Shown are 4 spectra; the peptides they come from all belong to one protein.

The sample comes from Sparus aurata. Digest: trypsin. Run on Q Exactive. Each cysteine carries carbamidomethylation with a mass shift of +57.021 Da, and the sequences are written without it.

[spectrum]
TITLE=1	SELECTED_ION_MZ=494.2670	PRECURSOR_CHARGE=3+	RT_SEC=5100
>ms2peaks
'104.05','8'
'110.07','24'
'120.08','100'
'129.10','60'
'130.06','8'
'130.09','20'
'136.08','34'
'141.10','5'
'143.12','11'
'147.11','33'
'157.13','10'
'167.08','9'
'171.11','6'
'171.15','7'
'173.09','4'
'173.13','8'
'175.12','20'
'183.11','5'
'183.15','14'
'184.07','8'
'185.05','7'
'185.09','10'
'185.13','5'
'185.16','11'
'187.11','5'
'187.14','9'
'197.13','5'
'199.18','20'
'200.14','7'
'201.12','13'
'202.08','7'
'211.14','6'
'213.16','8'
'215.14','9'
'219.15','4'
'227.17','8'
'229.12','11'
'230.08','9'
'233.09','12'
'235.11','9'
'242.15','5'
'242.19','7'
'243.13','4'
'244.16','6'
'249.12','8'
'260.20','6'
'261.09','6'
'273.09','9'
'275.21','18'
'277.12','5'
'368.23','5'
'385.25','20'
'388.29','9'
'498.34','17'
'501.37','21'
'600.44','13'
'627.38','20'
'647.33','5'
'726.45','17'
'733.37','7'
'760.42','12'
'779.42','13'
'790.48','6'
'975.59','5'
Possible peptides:
1. NDFENNFVLIKK | 0.99
Assignments: 120.08 [imm F], 129.10 [y1-H2O], 130.09 [y1-NH3], 147.11 [y1], 202.08 [a2], 230.08 [b2], 275.21 [y2], 388.29 [y3], 501.37 [y4], 600.44 [y5], 975.59 [y8]

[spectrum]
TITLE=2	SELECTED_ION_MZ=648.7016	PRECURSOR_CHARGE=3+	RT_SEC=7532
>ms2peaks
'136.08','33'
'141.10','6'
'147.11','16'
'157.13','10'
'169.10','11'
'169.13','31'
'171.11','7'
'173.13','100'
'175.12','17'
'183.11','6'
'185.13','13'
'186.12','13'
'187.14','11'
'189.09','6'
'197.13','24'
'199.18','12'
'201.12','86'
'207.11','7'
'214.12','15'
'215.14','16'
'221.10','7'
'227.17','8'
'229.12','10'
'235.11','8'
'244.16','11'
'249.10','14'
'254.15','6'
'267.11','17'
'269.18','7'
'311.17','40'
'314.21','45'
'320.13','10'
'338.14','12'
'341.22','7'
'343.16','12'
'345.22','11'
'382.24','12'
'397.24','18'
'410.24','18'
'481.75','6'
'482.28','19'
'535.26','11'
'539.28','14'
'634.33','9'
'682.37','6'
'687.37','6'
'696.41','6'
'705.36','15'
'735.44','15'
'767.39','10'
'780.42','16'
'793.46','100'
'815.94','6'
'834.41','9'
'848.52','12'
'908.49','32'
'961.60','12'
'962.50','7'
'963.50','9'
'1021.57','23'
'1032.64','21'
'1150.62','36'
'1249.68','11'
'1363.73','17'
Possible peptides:
1. SLLAPVNVEIDPTIHGIR | 0.99
Assignments: 141.10 [int. AP-CO], 157.13 [int. LA-CO], 169.10 [int. AP], 169.13 [int. PV-CO], 171.11 [int. GI], 173.13 [a2], 175.12 [y1], 183.11 [b2-H2O], 185.13 [int. LA], 186.12 [int. VN-CO], 187.14 [int. TI-CO], 197.13 [int. PV], 199.18 [int. LL-CO], 201.12 [b2], 214.12 [int. VN], 215.14 [int. TI], 227.17 [int. LL], 229.12 [int. VE], 311.17 [int. PVN], 314.21 [b3], 343.16 [int. NVE], 345.22 [y3], 397.24 [y7++], 410.24 [int. PVNV], 482.28 [y4], 539.28 [int. PVNVE], 682.37 [y12++], 696.41 [y6], 780.42 [y14++], 793.46 [y7], 815.94 [y15++], 908.49 [y8], 1021.57 [y9], 1150.62 [y10], 1249.68 [y11], 1363.73 [y12]

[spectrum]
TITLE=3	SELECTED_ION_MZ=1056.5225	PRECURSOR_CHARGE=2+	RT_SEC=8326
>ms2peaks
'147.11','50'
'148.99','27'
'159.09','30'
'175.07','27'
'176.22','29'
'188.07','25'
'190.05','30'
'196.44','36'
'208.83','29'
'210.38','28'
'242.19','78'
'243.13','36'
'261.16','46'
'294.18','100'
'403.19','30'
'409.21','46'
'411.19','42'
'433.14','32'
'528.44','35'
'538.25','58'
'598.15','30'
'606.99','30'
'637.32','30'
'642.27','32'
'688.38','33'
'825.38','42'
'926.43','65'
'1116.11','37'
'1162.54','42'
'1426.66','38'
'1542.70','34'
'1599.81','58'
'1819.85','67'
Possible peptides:
1. LKLESDLQQMTGMVEDFK | 0.99
Assignments: 147.11 [y1], 242.19 [b2], 294.18 [y2], 409.21 [y3], 538.25 [y4], 637.32 [y5], 825.38 [y7], 926.43 [y8], 1426.66 [y12]

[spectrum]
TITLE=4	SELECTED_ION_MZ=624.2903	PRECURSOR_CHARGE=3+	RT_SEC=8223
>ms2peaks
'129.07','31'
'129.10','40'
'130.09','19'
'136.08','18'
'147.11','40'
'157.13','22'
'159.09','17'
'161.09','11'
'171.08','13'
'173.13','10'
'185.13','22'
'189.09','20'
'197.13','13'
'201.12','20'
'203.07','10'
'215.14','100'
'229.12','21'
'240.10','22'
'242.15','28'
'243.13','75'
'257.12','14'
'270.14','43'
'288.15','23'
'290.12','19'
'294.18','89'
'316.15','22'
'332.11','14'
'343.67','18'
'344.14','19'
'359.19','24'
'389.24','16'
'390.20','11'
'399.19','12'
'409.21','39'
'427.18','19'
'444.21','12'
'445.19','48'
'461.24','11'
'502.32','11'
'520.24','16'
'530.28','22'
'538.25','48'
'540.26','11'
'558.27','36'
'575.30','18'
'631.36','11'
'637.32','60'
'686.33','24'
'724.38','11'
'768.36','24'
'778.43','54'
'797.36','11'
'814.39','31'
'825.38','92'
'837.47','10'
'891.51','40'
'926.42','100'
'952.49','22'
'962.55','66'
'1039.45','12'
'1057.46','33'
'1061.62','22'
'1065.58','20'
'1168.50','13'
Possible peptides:
1. LESDLQQMTGMVEDFK | 0.99
Assignments: 129.10 [y1-H2O], 130.09 [y1-NH3], 147.11 [y1], 201.12 [int. DL-CO], 203.07 [int. SD], 215.14 [a2], 229.12 [int. DL], 242.15 [int. LQ], 243.13 [b2], 257.12 [int. QQ], 290.12 [int. MTG], 294.18 [y2], 316.15 [int. SDL], 332.11 [int. ESD], 344.14 [int. VED], 409.21 [y3], 427.18 [b4-H2O], 444.21 [int. SDLQ], 445.19 [b4], 520.24 [y4-H2O], 530.28 [a5], 538.25 [y4], 540.26 [b5-H2O], 558.27 [b5], 637.32 [y5], 686.33 [b6], 768.36 [y6], 797.36 [b7-NH3], 814.39 [b7], 825.38 [y7], 926.42 [y8], 1039.45 [y9-H2O], 1057.46 [y9], 1168.50 [y10-NH3]

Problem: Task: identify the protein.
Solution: Keratin, type II cytoskeletal 8-like (LOC115583920, A0A671XHD7).

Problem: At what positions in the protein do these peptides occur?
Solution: SLLAPVNVEIDPTIHGIR (140-157), LKLESDLQQMTGMVEDFK (228-245), LESDLQQMTGMVEDFK (230-245), NDFENNFVLIKK (256-267).

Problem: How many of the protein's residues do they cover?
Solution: Sequence coverage is 8% (48 of 613 residues).